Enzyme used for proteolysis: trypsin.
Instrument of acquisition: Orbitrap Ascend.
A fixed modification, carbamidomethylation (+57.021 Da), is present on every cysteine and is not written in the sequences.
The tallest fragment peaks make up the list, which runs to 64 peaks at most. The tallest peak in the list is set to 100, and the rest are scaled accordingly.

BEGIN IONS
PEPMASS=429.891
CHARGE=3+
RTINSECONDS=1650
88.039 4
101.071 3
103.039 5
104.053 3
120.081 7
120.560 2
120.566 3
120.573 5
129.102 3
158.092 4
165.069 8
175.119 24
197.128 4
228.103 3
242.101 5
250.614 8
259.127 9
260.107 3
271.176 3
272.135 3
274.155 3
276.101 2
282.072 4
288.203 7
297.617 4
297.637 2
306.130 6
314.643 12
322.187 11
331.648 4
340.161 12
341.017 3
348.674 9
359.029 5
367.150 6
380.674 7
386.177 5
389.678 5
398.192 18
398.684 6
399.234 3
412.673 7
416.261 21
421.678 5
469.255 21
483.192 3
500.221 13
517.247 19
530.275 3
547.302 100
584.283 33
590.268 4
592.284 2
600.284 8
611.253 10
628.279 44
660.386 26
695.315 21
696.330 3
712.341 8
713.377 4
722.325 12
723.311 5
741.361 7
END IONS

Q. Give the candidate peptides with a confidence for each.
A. DRNNQIMQLR, probability 99%

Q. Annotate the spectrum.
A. a(1)+ at 88.039 | Q immonium at 101.071 | M immonium at 104.053 | y(1)-NH3+ at 158.092 | y(1)+ at 175.119 | b(4)-NH3++ at 242.101 | b(4)++ at 250.614 | int. MQ at 260.107 | y(2)-NH3+ at 271.176 | b(2)+ at 272.135 | y(4)++ at 274.155 | y(2)+ at 288.203 | b(5)-NH3++ at 306.130 | b(5)++ at 314.643 | y(5)-NH3++ at 322.187 | b(3)+ at 386.177 | y(3)-NH3+ at 399.234 | y(3)+ at 416.261 | b(4)-NH3+ at 483.192 | b(4)+ at 500.221 | y(4)-NH3+ at 530.275 | y(4)+ at 547.302 | a(5)+ at 600.284 | b(5)-NH3+ at 611.253 | b(5)+ at 628.279 | y(5)+ at 660.386 | b(6)+ at 741.361

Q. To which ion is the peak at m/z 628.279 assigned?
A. The identity of the m/z 628.279 peak is b(5)+: the first 5 residues (DRNNQ), charge 1+.

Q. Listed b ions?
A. b2, b3, b4, b5 and b6.

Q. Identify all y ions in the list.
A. y1, y2, y3, y4 and y5.

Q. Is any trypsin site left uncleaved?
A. The count is 1, after R2.